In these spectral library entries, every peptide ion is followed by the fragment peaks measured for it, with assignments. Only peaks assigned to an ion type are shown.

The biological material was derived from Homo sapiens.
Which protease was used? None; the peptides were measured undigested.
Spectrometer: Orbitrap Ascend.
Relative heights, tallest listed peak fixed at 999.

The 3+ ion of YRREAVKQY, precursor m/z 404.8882
(136.076 393) = Imm-Y
(182.081 122) = y1
(292.129 51) = y2-H2O
(293.114 60) = y2-NH3
(476.273 41) = b3
(516.787 108) = y8-NH3(2+)
(577.318 88) = a4
(605.317 81) = b4
(659.326 63) = b5-NH3
(676.353 120) = b5
(747.426 279) = a6
(758.395 126) = b6-NH3
(775.424 261) = b6
(903.517 999) = b7
(1013.563 351) = b8-H2O
(1049.585 550) = y8
(1212.649 573) = p
ID confidence: 0.99

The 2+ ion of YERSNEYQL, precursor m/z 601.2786
(132.102 34) = y1
(136.076 406) = Imm-Y
(242.150 163) = y2-H2O
(243.134 135) = y2-NH3
(260.161 47) = y2
(265.119 39) = a2
(275.103 22) = b2-H2O
(292.129 73) = internal YQ
(293.114 32) = b2
(406.197 30) = y3-NH3
(463.189 20) = b7-NH3(2+)
(487.226 21) = internal ERSN
(650.290 102) = b5
(751.338 162) = a6
(761.320 28) = b6-H2O
(762.308 57) = b6-NH3
(779.333 999) = b6
(909.445 38) = y7
(914.401 430) = a7
(924.388 17) = b7-H2O
(925.372 41) = b7-NH3
(942.396 769) = b7
(1042.460 63) = a8
(1052.446 35) = b8-H2O
(1053.430 32) = b8-NH3
(1070.454 319) = b8
ID confidence: 0.99

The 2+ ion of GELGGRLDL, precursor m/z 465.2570
(132.102 53) = y1
(159.077 164) = a2
(187.072 120) = b2
(247.129 22) = y2
(271.152 14) = internal GGR
(306.677 18) = y6-H2O(2+)
(384.236 18) = internal LGGR
(573.336 130) = y5
(612.347 76) = y6-H2O
(630.357 999) = y6
(666.360 43) = b7-NH3
(743.442 710) = y7
(798.414 49) = b8
ID confidence: 0.99

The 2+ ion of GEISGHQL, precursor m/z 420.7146
(110.071 660) = Imm-H
(132.102 108) = y1
(159.077 390) = a2
(187.072 246) = b2
(242.151 177) = y2-H2O
(243.134 124) = y2-NH3
(282.120 259) = internal SGH
(323.148 103) = internal GHQ
(395.204 193) = internal ISGH
(397.220 209) = y3
(410.179 282) = internal SGHQ
(454.242 176) = y4
(523.262 199) = y5-H2O
(541.274 999) = y5
(654.358 455) = y6
ID confidence: 0.99

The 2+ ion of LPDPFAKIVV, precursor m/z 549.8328
(120.081 999) = Imm-F
(183.149 140) = a2
(217.155 133) = y2
(326.171 164) = b3
(387.250 240) = y7(2+)
(656.413 146) = internal PFAKIV
(769.426 194) = b7
(773.491 539) = y7
(882.510 189) = b8
(888.520 133) = y8
(953.581 439) = a9
(981.578 122) = b9
(985.571 490) = y9
ID confidence: 0.99